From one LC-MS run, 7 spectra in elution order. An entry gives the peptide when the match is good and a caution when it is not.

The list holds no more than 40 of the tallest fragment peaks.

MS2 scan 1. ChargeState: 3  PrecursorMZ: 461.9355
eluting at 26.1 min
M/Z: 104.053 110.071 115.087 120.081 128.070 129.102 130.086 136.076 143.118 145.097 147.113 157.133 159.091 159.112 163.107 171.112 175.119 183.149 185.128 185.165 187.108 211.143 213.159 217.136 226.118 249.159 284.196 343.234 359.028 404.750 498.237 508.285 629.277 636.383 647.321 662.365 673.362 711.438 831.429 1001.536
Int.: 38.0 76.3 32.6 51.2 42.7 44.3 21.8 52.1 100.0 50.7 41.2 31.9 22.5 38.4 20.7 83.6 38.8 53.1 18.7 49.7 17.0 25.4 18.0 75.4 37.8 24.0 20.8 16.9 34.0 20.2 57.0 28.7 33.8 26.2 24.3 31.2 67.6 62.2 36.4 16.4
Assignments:
129.10,y1-18
130.09,y1-17
143.12,a2
147.11,y1
171.11,b2
284.20,b3
673.36,y6
711.44,b8
831.43,y8
1001.54,y10
Best candidate: AVLVGIGTPESGRK - highly likely, 90%
Modified residues: none
Explained intensity: 31%
Bond coverage: 6 of 13
Protein match: VWFA domain-containing protein (PCOR1329_LOCUS41926, A0ABN9TU10)

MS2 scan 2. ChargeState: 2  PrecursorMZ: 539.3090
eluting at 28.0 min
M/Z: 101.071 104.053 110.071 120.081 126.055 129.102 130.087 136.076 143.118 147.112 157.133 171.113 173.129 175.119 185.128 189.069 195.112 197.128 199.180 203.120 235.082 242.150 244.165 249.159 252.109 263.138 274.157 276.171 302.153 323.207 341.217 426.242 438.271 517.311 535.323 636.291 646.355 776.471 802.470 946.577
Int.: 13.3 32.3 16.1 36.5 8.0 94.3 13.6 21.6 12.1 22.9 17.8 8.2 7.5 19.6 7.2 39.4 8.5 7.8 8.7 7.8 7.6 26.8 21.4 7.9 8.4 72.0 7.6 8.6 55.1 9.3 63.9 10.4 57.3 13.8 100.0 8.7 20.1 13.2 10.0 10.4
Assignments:
101.07,imm(Q)
104.05,imm(M)
129.10,y1-18
130.09,y1-17
143.12,internal GI-28
147.11,y1
171.11,internal GI
189.07,b2
195.11,internal PP
242.15,internal LQ
244.17,y2
274.16,a3
302.15,b3
323.21,y3-18
341.22,y3
438.27,y4
535.32,y5
646.36,y6-17
776.47,y7
946.58,y9
Best candidate: MGILQPPPPK - almost certain, 99%
Modified residues: none
Explained intensity: 67%
Bond coverage: 8 of 9

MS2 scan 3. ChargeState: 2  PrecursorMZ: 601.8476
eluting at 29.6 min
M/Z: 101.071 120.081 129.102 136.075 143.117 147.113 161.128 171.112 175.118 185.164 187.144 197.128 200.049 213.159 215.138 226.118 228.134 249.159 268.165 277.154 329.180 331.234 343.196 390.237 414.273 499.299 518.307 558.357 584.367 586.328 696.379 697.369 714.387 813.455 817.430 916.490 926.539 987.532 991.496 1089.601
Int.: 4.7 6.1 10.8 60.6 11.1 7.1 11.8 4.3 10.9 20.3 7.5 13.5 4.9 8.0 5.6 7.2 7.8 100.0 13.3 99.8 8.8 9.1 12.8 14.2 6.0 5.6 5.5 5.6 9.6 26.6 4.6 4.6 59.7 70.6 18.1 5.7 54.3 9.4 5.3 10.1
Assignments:
101.07,imm(Q)
136.08,imm(Y)
185.16,internal IV-28
213.16,internal IV
226.12,internal PQ
228.13,y2-18
249.16,a2
277.15,b2
343.20,y3
390.24,b3
499.30,y4
586.33,y5
696.38,y6-18
714.39,y6
813.46,y7
926.54,y8
1089.60,y9
Best candidate: IYIVQSRPQV - almost certain, 99%
Modified residues: none
Explained intensity: 74%
Bond coverage: 7 of 9
Protein match: Pyruvate phosphate dikinase AMP/ATP-binding domain-containing protein (PCOR1329_LOCUS40041, A0ABN9TKT4)

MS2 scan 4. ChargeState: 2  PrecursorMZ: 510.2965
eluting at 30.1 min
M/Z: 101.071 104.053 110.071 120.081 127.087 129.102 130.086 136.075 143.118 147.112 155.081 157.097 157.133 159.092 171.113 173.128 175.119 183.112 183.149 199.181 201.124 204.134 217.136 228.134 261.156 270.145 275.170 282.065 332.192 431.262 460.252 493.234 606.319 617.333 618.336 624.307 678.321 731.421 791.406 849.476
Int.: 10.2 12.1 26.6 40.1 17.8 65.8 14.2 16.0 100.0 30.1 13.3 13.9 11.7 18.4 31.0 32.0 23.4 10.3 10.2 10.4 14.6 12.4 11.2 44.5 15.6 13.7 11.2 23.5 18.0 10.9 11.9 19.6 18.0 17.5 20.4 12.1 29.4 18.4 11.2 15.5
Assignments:
120.08,imm(F)
129.10,y1-18
130.09,y1-17
143.12,a2
147.11,y1
171.11,b2
228.13,b3
261.16,y2
332.19,y3
431.26,y4
849.48,y8
Best candidate: AVGTFLVANK - highly likely, 90%
Modified residues: none
Explained intensity: 45%
Bond coverage: 6 of 9

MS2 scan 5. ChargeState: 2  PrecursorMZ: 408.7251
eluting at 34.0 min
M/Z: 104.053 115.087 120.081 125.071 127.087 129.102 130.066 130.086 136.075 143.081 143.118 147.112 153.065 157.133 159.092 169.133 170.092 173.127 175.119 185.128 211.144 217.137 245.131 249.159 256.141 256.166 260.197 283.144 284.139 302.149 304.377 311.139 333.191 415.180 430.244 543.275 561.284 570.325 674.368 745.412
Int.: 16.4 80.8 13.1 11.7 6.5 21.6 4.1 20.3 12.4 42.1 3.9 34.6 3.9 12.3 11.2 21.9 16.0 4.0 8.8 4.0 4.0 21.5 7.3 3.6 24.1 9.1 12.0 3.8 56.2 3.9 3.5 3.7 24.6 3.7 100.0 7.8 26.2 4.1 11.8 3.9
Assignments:
104.05,imm(M)
115.09,a2
125.07,b2-18
129.10,y1-18
130.09,y1-17
143.08,b2
147.11,y1
157.13,internal AL-28
159.09,imm(W)
185.13,internal AL
217.14,internal LM-28
245.13,internal LM
256.17,b3
284.14,internal PW
333.19,y2
415.18,internal MPW
430.24,y3
543.28,y4-18
561.28,y4
674.37,y5
745.41,y6
Best candidate: AALMPWK - highly likely, 95%
Modified residues: none
Explained intensity: 77%
Bond coverage: 6 of 6

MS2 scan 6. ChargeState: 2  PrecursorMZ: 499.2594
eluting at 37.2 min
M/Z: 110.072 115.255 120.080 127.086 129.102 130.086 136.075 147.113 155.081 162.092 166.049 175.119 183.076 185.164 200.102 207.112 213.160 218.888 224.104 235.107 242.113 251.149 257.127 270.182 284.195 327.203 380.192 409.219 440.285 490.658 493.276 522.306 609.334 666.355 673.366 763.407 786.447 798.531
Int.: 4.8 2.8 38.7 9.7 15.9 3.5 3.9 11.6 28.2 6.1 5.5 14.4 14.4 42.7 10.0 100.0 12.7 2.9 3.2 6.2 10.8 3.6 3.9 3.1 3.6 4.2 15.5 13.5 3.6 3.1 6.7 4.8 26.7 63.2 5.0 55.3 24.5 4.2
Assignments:
120.08,imm(F)
127.09,internal PG-28
155.08,internal PG
175.12,y1
207.11,a2
224.10,internal PGS-18
235.11,b2
242.11,internal PGS
409.22,y3
522.31,y4
609.33,y5
666.36,y6
763.41,y7
Best candidate: SFPGSISFR - highly likely, 95%
Modified residues: none
Explained intensity: 63%
Bond coverage: 6 of 8
Protein match: AB hydrolase-1 domain-containing protein (PCOR1329_LOCUS13080, A0ABN9QQ52)

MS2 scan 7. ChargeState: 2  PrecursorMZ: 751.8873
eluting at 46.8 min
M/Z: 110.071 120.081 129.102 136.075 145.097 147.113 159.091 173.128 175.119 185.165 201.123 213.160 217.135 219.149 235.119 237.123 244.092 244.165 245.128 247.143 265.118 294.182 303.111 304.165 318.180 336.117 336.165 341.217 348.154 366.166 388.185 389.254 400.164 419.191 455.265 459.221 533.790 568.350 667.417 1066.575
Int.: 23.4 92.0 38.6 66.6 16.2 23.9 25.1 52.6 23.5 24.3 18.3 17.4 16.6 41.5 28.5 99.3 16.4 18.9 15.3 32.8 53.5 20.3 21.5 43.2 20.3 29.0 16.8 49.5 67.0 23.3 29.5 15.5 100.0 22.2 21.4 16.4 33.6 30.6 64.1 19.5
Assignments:
110.07,imm(H)
120.08,imm(F)
136.08,imm(Y)
185.17,internal LV-28
213.16,internal LV
217.14,internal PF-28
235.12,internal PH
237.12,a2
245.13,internal PF
265.12,b2
303.11,y2
336.17,y3-64
348.15,b3-18
366.17,b3
400.16,y3
419.19,b4-18
455.27,internal PPFI
533.79,y9^2
568.35,internal PPFIL
667.42,internal PPFILV
1066.58,y9
Best candidate: TYTAPPFILVPHM[Oxidation] - about even, 55%; TYTAPPFILVPH[Oxidation]M - less likely, 5%
The site of the modification is ambiguous.

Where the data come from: Sample species: Prorocentrum donghaiense. Conditions of this sample: material: cells (field phytoplankton); setting: coastal sea, dinoflagellate bloom area; extract: tryptic peptides, high-pH reversed-phase fraction. The digesting enzyme was trypsin. The instrument was Q Exactive HF, and the fragmentation method was HCD.